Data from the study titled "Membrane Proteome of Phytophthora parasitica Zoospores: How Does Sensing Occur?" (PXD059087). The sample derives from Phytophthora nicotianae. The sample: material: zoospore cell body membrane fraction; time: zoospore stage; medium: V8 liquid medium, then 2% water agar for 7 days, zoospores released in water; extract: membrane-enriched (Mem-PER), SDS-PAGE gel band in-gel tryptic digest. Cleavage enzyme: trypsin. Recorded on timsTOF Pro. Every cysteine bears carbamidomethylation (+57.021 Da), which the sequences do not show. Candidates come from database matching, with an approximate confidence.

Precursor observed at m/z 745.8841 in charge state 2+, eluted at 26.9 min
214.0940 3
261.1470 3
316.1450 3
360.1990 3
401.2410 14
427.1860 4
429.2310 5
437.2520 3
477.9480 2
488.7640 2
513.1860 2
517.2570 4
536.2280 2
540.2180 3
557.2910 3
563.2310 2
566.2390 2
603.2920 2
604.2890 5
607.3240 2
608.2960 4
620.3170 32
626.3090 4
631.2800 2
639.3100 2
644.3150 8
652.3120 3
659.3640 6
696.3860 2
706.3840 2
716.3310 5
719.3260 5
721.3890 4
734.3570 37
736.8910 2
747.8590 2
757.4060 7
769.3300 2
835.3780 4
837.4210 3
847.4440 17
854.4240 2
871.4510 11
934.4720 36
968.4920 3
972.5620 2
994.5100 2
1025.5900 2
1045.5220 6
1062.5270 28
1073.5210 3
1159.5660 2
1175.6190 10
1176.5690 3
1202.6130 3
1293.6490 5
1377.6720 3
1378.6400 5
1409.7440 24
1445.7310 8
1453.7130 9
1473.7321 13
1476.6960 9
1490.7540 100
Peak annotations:
360.1990 y4
620.3170 y6 +PY
734.3570 y7 +N
847.4440 y8 +L
934.4720 y9 +S
1062.5270 y10 +Q
1175.6190 y11 +I
1377.6720 y13 +SD
316.1450 b3 +LSD
429.2310 b4 +I
557.2910 b5 +Q
644.3150 b6 +S
757.4060 b7 +L
871.4510 b8 +N
968.4920 b9 +P
1202.6130 b11 +YA
603.2920 y6-NH3
1045.5220 y10-NH3
626.3090 b6-H2O
854.4240 b8-NH3
401.2410 a4
736.8910 prec-H2O 2+
1490.7540 prec
Top hit: LSDIQSLNPYAGGR, near certain, 99%
Modified residues: none
Elemental formula: C64H103N19O22
Theoretical neutral mass: 1489.7525 Da
Precursor mass error: +0.8 ppm
Matched intensity: 66%
Backbone bonds with an ion: 10 of 13
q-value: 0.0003
Order taken from the database: S2-D3, G12-R14